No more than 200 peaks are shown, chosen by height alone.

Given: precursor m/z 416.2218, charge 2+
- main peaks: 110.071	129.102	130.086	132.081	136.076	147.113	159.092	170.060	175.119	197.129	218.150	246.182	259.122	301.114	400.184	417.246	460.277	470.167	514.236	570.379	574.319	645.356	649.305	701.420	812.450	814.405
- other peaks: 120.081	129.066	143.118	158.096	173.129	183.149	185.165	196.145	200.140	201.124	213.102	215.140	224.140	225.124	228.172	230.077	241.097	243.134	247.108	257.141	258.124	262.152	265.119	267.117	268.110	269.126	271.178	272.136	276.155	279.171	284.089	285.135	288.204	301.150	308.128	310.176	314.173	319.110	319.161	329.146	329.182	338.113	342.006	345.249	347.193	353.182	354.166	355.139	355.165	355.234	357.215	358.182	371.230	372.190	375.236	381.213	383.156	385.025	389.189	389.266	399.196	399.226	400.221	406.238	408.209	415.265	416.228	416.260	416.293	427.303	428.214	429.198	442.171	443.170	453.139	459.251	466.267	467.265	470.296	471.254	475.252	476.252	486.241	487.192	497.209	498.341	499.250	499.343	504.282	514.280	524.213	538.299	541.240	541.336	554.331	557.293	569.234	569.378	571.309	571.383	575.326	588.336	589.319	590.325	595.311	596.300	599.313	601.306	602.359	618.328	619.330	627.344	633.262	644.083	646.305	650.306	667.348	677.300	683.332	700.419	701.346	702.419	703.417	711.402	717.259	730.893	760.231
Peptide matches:
  WANDVVK (0.99)
Modifications: none
Calculated monoisotopic mass: 830.4287 Da
Matched intensity: 33%
Backbone bonds with an ion: 6 of 6
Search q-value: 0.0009
Observed mass: 830.429 Da
Peak assignments:
129.102	y1-H2O
130.086	y1-NH3
147.113	y1
159.092	Imm-W
228.172	y2-H2O
246.182	y2
258.124	b2
301.114	internal AND
314.173	internal DVV
329.146	internal NDV
345.249	y3
355.139	b3-NH3
400.184	internal ANDV
428.214	internal NDVV
460.277	y4
470.167	b4-NH3
487.192	b4
557.293	y5-NH3
569.234	b5-NH3
574.319	y5
575.326	y5 M+1
627.344	y6-H2O
645.356	y6

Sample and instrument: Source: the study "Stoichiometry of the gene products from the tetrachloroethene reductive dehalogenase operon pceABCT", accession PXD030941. Proteolysis was carried out with trypsin. The peptides were measured on Orbitrap Exploris 480.